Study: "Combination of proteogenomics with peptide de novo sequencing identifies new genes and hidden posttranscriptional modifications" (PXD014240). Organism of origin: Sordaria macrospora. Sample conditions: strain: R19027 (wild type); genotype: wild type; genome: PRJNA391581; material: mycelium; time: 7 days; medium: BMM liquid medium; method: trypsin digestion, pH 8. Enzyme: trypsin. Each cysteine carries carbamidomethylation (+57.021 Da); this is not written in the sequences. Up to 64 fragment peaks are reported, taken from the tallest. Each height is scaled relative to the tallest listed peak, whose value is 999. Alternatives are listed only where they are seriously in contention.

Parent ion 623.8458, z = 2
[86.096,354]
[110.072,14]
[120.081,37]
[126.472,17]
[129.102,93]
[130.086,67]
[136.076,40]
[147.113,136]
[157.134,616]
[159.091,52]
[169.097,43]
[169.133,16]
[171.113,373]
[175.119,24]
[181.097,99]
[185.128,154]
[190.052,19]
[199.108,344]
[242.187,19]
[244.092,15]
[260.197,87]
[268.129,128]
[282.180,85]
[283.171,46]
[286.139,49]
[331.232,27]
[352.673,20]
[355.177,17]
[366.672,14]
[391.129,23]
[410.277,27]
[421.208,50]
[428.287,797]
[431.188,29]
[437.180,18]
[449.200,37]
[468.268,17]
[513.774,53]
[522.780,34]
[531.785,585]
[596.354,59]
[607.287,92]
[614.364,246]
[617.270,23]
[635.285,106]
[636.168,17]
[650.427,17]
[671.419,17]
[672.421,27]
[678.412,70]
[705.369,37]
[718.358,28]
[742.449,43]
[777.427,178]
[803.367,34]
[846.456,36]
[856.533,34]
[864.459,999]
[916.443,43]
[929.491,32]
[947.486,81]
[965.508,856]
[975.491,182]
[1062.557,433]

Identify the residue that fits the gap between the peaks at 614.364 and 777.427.
A difference of 163.063 is observed; it matches tyrosine (Y), residue mass 163.063.

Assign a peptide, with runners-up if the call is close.
AIPTSYWPALK
Chance of being right: 0.99

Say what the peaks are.
147.113 = y1, 260.197 = y2, 331.232 = y3, 428.287 = y4, 614.364 = y5, 777.427 = y6, 864.459 = y7, 965.508 = y8, 1062.557 = y9, 531.785 = y9^2, 185.128 = b2, 282.180 = b3, 916.443 = b8, 129.102 = y1-H2O, 130.086 = y1-NH3, 242.187 = y2-H2O, 410.277 = y4-H2O, 846.456 = y7-H2O, 947.486 = y8-H2O, 522.780 = y9-H2O^2, 157.134 = a2, 169.097 = int. PA, 171.113 = int. PT-CO, 181.097 = int. PT-H2O, 199.108 = int. PT, 268.129 = int. PTS-H2O, 286.139 = int. PTS, 355.177 = int. WPA, 437.180 = int. SYW, 449.200 = int. PTSY, 635.285 = int. PTSYW, 86.096 = imm. L/I, 136.076 = imm. Y, 159.091 = imm. W

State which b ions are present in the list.
b2, b3 and b8.

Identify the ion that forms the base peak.
It is y7 at m/z 864.459: the last 7 residues (SYWPALK), charge 1+.

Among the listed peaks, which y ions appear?
y1, y2, y3, y4, y5, y6, y7, y8 and y9.

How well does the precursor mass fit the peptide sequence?
The calculated m/z is 623.8452, so the error is +1.0 ppm.